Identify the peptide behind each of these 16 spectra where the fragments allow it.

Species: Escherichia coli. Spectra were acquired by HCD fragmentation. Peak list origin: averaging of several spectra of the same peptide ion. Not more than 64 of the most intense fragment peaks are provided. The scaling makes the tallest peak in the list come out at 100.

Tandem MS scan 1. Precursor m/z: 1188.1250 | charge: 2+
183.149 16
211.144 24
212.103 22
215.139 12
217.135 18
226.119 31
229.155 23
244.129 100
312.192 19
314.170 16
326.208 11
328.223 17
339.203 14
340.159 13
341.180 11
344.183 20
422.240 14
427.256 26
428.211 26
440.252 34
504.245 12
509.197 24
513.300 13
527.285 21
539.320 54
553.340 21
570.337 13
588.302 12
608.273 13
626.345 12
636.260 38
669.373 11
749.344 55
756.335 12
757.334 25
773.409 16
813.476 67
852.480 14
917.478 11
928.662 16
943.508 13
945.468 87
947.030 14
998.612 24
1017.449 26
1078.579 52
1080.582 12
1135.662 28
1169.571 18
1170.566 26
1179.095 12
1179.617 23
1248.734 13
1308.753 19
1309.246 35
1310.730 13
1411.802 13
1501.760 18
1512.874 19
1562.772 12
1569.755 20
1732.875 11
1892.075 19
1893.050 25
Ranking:
1. MIEFDNLTYLHGKPQGTGLLK (prob. 90%)
Modified residues: none; Share of listed intensity explained: 19%; Bond coverage: 7 of 20; Stretches of unproven order: M1-D5, N6-L7, G12-K13, P14-K21
Ions assigned:
217.135,a2
608.273,a5
636.260,b5
813.476,y8
998.612,y10
1135.662,y11
1179.095,precursor-H2O++
1179.617,precursor-NH3++
1248.734,y12
1411.802,y13
1512.874,y14
1562.772,b13

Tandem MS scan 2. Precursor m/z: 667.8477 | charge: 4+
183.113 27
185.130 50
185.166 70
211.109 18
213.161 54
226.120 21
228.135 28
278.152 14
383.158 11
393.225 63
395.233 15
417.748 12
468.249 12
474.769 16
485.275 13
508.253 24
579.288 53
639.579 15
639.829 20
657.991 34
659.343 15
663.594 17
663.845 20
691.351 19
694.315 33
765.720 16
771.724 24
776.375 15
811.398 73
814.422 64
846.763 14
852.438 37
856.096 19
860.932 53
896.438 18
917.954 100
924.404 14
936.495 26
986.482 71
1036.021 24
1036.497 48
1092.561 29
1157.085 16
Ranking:
1. LNKELVHNVALRVEETEDADAFR (prob. 99%)
Modified residues: none; Share of listed intensity explained: 79%; Bond coverage: 14 of 22; Stretches of unproven order: A10-E15, T16-E17, A21-R23
Ions assigned:
185.130,internal AL
185.166,internal LV-CO
211.109,b2-NH3
213.161,internal LV
228.135,b2
393.225,y3
417.748,b7++
468.249,b4-NH3
474.769,b8++
485.275,b4
508.253,y4
579.288,y5
639.579,y22++++
639.829,y22++++ iso1
657.991,y17+++
663.594,precursor-NH3++++
663.845,precursor-NH3++++ iso1
694.315,y6
771.724,y20+++
811.398,y14++
814.422,y21+++
852.438,y22+++
860.932,y15++
917.954,y16++
924.404,y8
986.482,y17++
1036.021,y18++
1092.561,y19++
1157.085,y20++

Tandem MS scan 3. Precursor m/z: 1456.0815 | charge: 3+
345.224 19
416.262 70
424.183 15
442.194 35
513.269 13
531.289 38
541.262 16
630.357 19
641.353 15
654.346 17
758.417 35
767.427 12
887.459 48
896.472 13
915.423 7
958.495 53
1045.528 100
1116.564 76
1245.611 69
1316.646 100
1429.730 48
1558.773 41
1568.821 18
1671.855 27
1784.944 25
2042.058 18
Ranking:
1. LLIN[Deamidated]GELVSGEGEKQPVYNPATGDVLLEIAEASAEQVN[Deamidated]AAVR (prob. 90%)
Modified residues: deamidation on N4 and deamidation on N38; Share of listed intensity explained: 92%; Bond coverage: 18 of 41; Stretches of unproven order: L1-E6, L7-Q15, P16-N19, P20-V25, A40-R42
Ions assigned:
345.224,y3
416.262,y4
442.194,internal PATGD
531.289,y5
541.262,internal PATGDV
630.357,y6
641.353,b6
758.417,y7
887.459,y8
958.495,y9
1045.528,y10
1116.564,y11
1245.611,y12
1316.646,y13
1429.730,y14
1558.773,y15
1568.821,b15
1671.855,y16
1784.944,y17
2042.058,b19

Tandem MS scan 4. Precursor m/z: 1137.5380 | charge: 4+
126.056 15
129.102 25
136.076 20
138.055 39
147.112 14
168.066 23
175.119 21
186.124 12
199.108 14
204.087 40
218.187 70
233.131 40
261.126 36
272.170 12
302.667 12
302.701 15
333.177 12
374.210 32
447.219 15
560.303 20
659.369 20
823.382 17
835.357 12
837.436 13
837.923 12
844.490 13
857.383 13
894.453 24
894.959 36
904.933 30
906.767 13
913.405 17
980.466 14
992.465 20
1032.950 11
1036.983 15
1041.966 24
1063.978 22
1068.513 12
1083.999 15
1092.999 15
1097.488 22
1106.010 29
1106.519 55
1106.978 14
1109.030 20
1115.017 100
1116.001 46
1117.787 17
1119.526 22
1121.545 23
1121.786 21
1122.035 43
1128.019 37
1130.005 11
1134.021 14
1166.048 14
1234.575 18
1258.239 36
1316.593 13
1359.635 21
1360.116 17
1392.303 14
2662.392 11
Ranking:
1. M[Oxidation]ILTDGKPEIDDDTGLVSYHDQQGN[Deamidated]AMQINRDDVSQIIER (prob. 65%)
2. M[Oxidation]ILTDGKPEIDDDTGLVSYHDQQGNAMQIN[Deamidated]RDDVSQIIER (prob. 20%)
Too few site-determining ions to place the modification firmly.
Ions assigned (first sequence):
136.076,imm Y
175.119,y1
233.131,a2
261.126,b2
374.210,b3
823.382,y21+++
844.490,y7
857.383,b16-NH3++
894.453,y15++
894.959,y15++ iso1
906.767,y23+++
980.466,y17++
1068.513,b29+++
1106.519,b30+++
1109.030,b20++
1121.545,precursor-CH4SO++++
1121.786,precursor-CH4SO++++ iso1
1122.035,precursor-CH4SO++++ iso2
1166.048,y20++
1234.575,y21++
1258.239,y33+++
1359.635,y23++
1360.116,y23++ iso1

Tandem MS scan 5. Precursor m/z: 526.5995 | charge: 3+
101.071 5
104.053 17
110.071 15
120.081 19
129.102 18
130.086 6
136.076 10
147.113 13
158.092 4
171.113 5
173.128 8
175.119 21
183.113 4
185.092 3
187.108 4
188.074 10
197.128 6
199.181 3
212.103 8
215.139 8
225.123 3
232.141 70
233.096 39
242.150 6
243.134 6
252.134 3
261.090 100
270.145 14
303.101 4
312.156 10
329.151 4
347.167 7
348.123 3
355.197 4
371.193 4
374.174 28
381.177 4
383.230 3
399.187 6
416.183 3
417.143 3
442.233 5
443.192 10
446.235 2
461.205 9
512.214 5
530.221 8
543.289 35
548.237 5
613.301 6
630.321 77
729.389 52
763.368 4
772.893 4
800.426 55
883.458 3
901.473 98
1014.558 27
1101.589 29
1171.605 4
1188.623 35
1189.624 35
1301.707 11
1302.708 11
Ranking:
1. M[Oxidation]ELSSLTAVSPVDGR (prob. 99%)
Modified residues: oxidation on M1; Share of listed intensity explained: 64%; Bond coverage: 13 of 14; Stretches of unproven order: M1-E2
Ions assigned:
104.053,imm M
158.092,y1-NH3
171.113,internal AV
175.119,y1
185.092,internal SP
187.108,internal VS
197.128,internal PV
215.139,internal LT
225.123,internal EL-H2O
232.141,y2
243.134,internal EL
312.156,internal PVD
329.151,y3-H2O
347.167,y3
355.197,internal AVSP
383.230,internal VSPV
399.187,internal SPVD
442.233,y9-H2O++
446.235,y4
543.289,y5
630.321,y6
729.389,y7
800.426,y8
883.458,y9-H2O
901.473,y9
1014.558,y10
1101.589,y11
1171.605,y12-NH3
1188.623,y12
1189.624,y12 iso1
1301.707,y13
1302.708,y13 iso1

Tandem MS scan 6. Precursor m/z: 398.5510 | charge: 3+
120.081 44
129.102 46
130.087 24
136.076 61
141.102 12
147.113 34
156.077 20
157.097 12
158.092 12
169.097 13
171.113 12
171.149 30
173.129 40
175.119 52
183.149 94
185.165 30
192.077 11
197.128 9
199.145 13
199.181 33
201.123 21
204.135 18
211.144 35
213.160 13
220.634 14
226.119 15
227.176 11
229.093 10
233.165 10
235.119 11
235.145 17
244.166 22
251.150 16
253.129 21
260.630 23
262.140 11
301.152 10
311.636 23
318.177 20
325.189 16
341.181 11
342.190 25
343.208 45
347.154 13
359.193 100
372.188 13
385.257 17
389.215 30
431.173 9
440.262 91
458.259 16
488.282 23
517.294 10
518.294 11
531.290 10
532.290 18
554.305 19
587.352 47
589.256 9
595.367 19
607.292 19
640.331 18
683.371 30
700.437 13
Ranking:
1. LLNNGQNPPAR (prob. 99%)
Modified residues: none; Share of listed intensity explained: 18%; Bond coverage: 5 of 10; Stretches of unproven order: N3-Q6, P9-A10
Ions assigned:
158.092,y1-NH3
175.119,y1
199.181,a2
220.634,y4++
227.176,b2
343.208,y3
440.262,y4
554.305,y5

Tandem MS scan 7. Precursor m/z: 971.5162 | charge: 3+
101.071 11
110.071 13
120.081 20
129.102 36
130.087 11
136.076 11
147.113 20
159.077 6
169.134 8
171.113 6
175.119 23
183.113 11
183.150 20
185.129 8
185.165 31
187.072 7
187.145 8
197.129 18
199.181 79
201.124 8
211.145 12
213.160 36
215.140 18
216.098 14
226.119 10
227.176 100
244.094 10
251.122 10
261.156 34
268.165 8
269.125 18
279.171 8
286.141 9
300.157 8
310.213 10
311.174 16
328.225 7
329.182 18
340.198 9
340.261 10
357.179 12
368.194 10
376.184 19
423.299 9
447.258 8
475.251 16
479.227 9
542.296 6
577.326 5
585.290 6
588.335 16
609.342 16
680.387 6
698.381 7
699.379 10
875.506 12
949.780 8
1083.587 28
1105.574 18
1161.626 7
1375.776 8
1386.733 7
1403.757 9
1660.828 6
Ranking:
1. LLLTNPLGSTELELNAQPGNVQLVDNK and a sodium ion in place of a proton (+21.982 Da), position not fixed by the fragments (prob. 90%)
Ions assigned:
101.071,imm Q
129.102,y1-H2O
130.087,y1-NH3
147.113,y1
199.181,a2
227.176,b2
261.156,y2
268.165,internal PLG
269.125,internal PGN
310.213,internal LLT-H2O
311.174,internal LTN-H2O
328.225,internal LLT
329.182,internal LTN
340.261,b3
368.194,internal PGNV
376.184,y3
423.299,b4-H2O
475.251,y4
542.296,y10++
585.290,internal PLGSTE
588.335,y5
609.342,internal PGNVQL
698.381,y6-H2O
1083.587,y10
1403.757,b13
1660.828,y15

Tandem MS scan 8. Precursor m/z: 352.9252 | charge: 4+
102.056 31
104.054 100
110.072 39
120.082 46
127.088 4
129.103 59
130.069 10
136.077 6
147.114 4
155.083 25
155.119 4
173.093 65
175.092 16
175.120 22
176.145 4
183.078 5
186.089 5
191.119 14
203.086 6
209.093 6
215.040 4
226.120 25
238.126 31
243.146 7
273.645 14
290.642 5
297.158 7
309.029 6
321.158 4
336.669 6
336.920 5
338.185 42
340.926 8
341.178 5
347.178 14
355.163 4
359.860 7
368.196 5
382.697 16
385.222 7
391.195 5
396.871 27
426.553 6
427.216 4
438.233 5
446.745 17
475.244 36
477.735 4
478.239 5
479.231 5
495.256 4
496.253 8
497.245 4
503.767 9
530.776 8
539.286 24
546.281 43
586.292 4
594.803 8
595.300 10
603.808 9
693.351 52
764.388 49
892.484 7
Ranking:
1. MAEANKAFAHYR (prob. 99%)
Modified residues: none; Share of listed intensity explained: 67%; Bond coverage: 11 of 11; Stretches of unproven order: none
Ions assigned:
102.056,imm E
104.054,imm M
110.072,imm H
120.082,imm F
136.077,imm Y
175.092,a2
175.120,y1
186.089,internal AN
203.086,b2
238.126,y3++
243.146,internal NK
273.645,y4++
321.158,y2-NH3
338.185,y2
347.178,y5++
359.860,y9+++
382.697,y6++
385.222,internal ANKA
426.553,y11+++
427.216,internal AFAH
438.233,y7-NH3++
446.745,y7++
475.244,y3
495.256,y8-NH3++
503.767,y8++
530.776,y9-NH3++
539.286,y9++
546.281,y4
594.803,y10-H2O++
595.300,y10-NH3++
603.808,y10++
693.351,y5
764.388,y6
892.484,y7

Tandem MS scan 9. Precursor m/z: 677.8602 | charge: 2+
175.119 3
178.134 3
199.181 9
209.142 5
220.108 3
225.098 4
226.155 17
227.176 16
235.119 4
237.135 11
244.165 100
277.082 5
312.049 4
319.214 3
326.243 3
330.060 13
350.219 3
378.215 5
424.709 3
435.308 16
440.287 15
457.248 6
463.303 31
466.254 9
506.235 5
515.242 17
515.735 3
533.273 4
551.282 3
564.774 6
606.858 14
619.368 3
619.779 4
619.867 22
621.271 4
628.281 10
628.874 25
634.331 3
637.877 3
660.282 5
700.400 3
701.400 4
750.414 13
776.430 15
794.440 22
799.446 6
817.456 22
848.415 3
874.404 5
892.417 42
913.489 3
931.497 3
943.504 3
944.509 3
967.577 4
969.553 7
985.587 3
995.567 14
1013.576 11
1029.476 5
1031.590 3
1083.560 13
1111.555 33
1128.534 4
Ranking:
1. LLVHPSTS[Phospho]PVPK (prob. 70%)
2. LLVHPST[Phospho]SPVPK (prob. 10%)
3. LLVHPS[Phospho]TSPVPK (prob. 5%)
Too few site-determining ions to place the modification firmly.
Ions assigned (first sequence):
199.181,a2
209.142,internal VH-CO
226.155,y2-H2O
227.176,b2
235.119,internal HP
237.135,internal VH
244.165,y2
326.243,b3
350.219,internal LVH
435.308,a4
440.287,y4
463.303,b4
466.254,y9-H3PO4++
506.235,y9-H2O++
515.242,y9++
515.735,y9++ iso1
564.774,y10++
628.874,precursor-H3PO4++
794.440,y8-H3PO4
817.456,b8-H3PO4
874.404,y8-H2O
892.417,y8
931.497,y9-H3PO4
1013.576,b10-H3PO4
1029.476,y9
1083.560,a10
1111.555,b10

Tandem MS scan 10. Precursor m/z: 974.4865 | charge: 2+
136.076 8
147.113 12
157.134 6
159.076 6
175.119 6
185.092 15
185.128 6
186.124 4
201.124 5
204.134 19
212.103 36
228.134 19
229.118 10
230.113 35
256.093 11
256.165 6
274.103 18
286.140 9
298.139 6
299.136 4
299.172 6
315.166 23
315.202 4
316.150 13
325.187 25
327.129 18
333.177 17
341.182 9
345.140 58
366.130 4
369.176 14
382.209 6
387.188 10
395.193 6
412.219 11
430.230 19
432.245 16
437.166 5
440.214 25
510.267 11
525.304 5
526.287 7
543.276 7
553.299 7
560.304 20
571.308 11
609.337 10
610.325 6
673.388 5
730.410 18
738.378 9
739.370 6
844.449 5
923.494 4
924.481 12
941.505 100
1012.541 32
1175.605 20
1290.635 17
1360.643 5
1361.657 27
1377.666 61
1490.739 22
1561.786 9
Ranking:
1. LN[Deamidated]SAAISDYAPNGLQVEGK (prob. 99%)
Modified residues: deamidation on N2; Share of listed intensity explained: 82%; Bond coverage: 17 of 18; Stretches of unproven order: L1-N2
Ions assigned:
136.076,imm Y
147.113,y1
157.134,internal AI-CO
159.076,internal SA
185.128,internal AI
186.124,y2-H2O
201.124,a2
204.134,y2
212.103,internal PN
228.134,internal QV
229.118,b2
230.113,internal SAA
256.093,internal N[Deamidated]SA-H2O
256.165,internal AAI
274.103,internal N[Deamidated]SA
286.140,internal VEG
298.139,b3-H2O
299.172,internal GLQ
315.166,y3-H2O
316.150,b3
333.177,y3
345.140,internal N[Deamidated]SAA
366.130,internal SDY
369.176,b4-H2O
382.209,internal PNGL
387.188,b4
432.245,y4
437.166,internal SDYA
440.214,b5-H2O
510.267,internal PNGLQ
543.276,y5-NH3
553.299,b6-H2O
560.304,y5
571.308,b6
609.337,internal PNGLQV
673.388,y6
730.410,y7
844.449,y8
923.494,y9-H2O
924.481,y9-NH3
941.505,y9
1012.541,y10
1175.605,y11
1290.635,y12
1360.643,y13-NH3
1377.666,y13
1490.739,y14
1561.786,y15

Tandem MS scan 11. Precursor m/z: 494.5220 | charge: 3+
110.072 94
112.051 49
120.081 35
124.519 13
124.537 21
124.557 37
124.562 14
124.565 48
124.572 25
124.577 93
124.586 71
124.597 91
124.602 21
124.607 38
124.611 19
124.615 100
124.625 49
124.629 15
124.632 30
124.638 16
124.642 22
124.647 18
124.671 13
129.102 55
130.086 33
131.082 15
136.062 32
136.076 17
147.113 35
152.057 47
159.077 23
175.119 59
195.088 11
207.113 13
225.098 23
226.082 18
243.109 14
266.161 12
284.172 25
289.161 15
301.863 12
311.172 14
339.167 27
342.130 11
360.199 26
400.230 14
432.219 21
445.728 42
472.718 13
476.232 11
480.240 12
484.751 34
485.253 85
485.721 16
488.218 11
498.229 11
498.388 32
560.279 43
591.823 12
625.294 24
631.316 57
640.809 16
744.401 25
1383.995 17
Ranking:
1. M[Oxidation]NFSHGSPEDH[Phospho]K (prob. 60%)
Ions assigned:
110.072,imm H
120.081,imm F
129.102,y1-H2O
130.086,y1-NH3
147.113,y1

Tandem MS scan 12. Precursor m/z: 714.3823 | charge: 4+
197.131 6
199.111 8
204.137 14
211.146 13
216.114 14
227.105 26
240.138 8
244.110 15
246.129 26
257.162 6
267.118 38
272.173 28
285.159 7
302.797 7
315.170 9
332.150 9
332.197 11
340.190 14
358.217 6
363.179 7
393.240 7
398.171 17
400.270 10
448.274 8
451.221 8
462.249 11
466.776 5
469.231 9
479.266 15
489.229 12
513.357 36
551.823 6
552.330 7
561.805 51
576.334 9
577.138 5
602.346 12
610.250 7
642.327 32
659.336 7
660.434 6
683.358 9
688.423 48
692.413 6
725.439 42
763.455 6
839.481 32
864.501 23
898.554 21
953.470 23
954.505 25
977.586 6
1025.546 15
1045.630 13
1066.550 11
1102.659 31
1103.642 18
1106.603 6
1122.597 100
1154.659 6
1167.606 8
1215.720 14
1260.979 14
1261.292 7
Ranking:
1. LPQ[Deamidated]HVLPLFGLC[Carbamidomethyl]LGWPADNPDLKPR (prob. 95%)
Modified residues: deamidation on Q3 and carbamidomethylation on C12; Share of listed intensity explained: 49%; Bond coverage: 12 of 24; Stretches of unproven order: L1-P2, H4-G10, L11-L13, G14-W15, P20-D21, P24-R25
Ions assigned:
199.111,internal PQ[Deamidated]-CO
211.146,b2
216.114,internal GW-CO
227.105,internal PQ[Deamidated]
244.110,internal GW
272.173,y2
340.190,b3
358.217,internal PLF
398.171,internal PADN
400.270,y3
479.266,internal Q[Deamidated]HVL
513.357,y4
552.330,b10++
561.805,y10++
610.250,internal PADNPD
683.358,y12++
725.439,y6
839.481,y7
954.505,y8
1025.546,y9
1103.642,b10
1122.597,y10

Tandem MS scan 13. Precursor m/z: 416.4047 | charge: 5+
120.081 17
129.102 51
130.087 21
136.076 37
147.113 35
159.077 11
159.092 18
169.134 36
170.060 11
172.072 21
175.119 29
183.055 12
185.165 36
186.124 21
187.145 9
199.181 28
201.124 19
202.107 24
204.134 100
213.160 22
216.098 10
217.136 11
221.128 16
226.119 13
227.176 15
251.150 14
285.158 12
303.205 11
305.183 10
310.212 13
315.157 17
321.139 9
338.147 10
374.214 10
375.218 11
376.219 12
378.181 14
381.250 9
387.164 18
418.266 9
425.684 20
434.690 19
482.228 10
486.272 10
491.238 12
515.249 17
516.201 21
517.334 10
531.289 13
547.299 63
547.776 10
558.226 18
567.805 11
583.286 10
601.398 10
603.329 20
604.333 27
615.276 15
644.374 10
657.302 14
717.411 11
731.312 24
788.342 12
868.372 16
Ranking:
1. MAEHYGVPVILHTDHC[Carbamidomethyl]AK (prob. 90%)
Modified residues: carbamidomethylation on C16; Share of listed intensity explained: 28%; Bond coverage: 8 of 17; Stretches of unproven order: M1-V7, P8-V9, T13-D14, C16-A17
Ions assigned:
129.102,y1-H2O
130.087,y1-NH3
136.076,imm Y
147.113,y1
201.124,y2-NH3
310.212,internal PVI
338.147,internal AEH
378.181,y3
425.684,y7-H2O++
434.690,y7++
482.228,y8-H2O++
491.238,y8++
515.249,y4
547.776,y9++
731.312,y6
788.342,b7
868.372,y7

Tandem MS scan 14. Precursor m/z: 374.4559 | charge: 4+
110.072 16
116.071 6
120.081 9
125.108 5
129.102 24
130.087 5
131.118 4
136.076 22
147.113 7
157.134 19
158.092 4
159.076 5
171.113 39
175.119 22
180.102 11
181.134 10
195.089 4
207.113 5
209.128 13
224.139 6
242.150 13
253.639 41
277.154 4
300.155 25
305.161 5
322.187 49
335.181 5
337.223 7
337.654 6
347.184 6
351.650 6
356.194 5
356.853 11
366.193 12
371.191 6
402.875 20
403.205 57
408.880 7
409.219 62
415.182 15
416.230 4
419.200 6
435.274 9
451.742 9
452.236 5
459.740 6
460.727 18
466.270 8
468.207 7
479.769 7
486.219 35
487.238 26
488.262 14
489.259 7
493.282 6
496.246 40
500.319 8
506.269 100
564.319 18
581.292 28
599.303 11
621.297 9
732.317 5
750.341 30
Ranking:
1. LM[Oxidation]GDKVSAIAAM[Oxidation]KK (prob. 60%)
Ions assigned:
129.102,y1-H2O
130.087,y1-NH3
147.113,y1
409.219,y8-H2O++
493.282,y4
500.319,y5-CH4SO
564.319,y5

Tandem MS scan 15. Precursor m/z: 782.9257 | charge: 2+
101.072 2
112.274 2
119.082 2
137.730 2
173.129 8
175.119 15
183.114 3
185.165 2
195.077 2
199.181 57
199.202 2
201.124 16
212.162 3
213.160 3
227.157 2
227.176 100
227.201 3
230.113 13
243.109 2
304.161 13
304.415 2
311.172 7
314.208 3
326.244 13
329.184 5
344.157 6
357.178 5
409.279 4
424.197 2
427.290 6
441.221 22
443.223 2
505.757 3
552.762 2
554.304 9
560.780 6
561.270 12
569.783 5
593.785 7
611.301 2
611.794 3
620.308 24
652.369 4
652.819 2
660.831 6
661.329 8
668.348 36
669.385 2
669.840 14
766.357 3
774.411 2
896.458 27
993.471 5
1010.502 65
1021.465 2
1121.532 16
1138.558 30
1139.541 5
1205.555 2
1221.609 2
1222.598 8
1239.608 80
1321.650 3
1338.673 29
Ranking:
1. LLVTQNIDNLHER (prob. 99%)
Modified residues: none; Share of listed intensity explained: 92%; Bond coverage: 10 of 12; Stretches of unproven order: I7-D8
Ions assigned:
101.072,imm Q
173.129,internal VT-CO
175.119,y1
183.114,internal VT-H2O
185.165,internal LV-CO
199.181,a2
201.124,internal VT
213.160,internal LV
227.176,b2
230.113,internal TQ
243.109,internal QN
304.161,y2
311.172,internal VTQ-H2O
314.208,internal LVT
326.244,b3
329.184,internal VTQ
344.157,internal TQN
409.279,b4-H2O
424.197,y3-NH3
427.290,b4
441.221,y3
443.223,internal VTQN
505.757,y8++
554.304,y4
560.780,y9-H2O++
561.270,y9-NH3++
569.783,y9++
611.301,y10-H2O++
611.794,y10-NH3++
620.308,y10++
652.369,b6-NH3
660.831,y11-H2O++
661.329,y11-NH3++
668.348,y5
669.840,y11++
774.411,precursor-NH3++
896.458,y7
993.471,y8-NH3
1010.502,y8
1121.532,y9-NH3
1138.558,y9
1239.608,y10
1321.650,y11-NH3
1338.673,y11

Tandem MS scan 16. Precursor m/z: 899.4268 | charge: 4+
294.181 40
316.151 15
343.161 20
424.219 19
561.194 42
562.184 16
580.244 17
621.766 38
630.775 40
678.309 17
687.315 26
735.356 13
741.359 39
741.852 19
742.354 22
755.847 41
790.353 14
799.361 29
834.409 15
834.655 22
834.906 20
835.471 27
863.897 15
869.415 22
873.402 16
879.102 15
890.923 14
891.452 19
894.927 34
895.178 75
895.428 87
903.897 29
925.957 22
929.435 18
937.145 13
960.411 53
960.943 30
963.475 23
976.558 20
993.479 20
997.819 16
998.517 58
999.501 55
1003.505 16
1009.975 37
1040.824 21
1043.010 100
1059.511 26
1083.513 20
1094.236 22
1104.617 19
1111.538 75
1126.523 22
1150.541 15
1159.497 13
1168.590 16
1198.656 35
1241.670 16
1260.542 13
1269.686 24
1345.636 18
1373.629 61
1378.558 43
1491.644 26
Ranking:
1. MESGHRFDAQTLHSFIQAVFRQMGSEEQEAK (prob. 90%)
Modified residues: none; Share of listed intensity explained: 59%; Bond coverage: 14 of 30; Stretches of unproven order: M1-E2, S3-D8, A9-Q10, A18-E26, A30-K31
Ions assigned:
580.244,b10++
621.766,b11-H2O++
630.775,b11++
678.309,b12-H2O++
687.315,b12++
741.359,y19+++
755.847,b13++
790.353,b14-H2O++
799.361,b14++
834.409,y29++++
834.655,y29++++ iso1
834.906,y29++++ iso2
863.897,b15-H2O++
869.415,y15++
879.102,y23+++
894.927,precursor-H2O++++
895.178,precursor-NH3++++
895.428,precursor-NH3++++ iso1
925.957,y16++
929.435,b16++
960.411,b8
993.479,b17++
997.819,b26+++
999.501,y17++
1040.824,b27+++
1043.010,y18++
1083.513,b28+++
1111.538,y19++
1126.523,b29+++
1159.497,b10
1260.542,b11
1345.636,a12
1373.629,b12